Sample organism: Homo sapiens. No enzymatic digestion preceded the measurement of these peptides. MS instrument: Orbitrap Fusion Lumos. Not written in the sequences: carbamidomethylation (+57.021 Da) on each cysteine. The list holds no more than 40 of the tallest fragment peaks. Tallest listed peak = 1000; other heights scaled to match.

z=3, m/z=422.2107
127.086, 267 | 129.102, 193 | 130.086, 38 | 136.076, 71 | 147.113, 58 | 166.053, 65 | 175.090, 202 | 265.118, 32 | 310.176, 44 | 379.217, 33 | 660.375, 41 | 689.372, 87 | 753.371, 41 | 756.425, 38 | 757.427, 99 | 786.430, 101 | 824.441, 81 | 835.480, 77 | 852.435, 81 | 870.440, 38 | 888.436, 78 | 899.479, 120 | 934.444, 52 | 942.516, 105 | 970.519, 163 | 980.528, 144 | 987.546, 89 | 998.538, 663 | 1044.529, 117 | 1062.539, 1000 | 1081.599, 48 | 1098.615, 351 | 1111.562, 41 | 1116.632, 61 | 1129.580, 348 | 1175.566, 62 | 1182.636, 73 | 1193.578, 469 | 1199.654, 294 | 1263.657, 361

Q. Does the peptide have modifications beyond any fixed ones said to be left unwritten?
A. Yes; oxidation on M8.

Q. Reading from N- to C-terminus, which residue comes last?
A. That is lysine (K).

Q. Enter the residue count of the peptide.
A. It contains 10 residues.

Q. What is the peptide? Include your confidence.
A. AMYSRKAM[Oxidation]YK (0.99)

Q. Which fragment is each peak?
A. y1 +K at 147.113, y2 +Y at 310.176, y7 at 899.479, y8 +Y at 1062.539, y9 +M at 1193.578, y1-H2O at 129.102, y1-NH3 at 130.086, y7-CH4SO at 835.480, y8-CH4SO at 998.538, y8-H2O at 1044.529, y9-CH4SO at 1129.580, y9-H2O at 1175.566, a2 at 175.090, Imm-Y at 136.076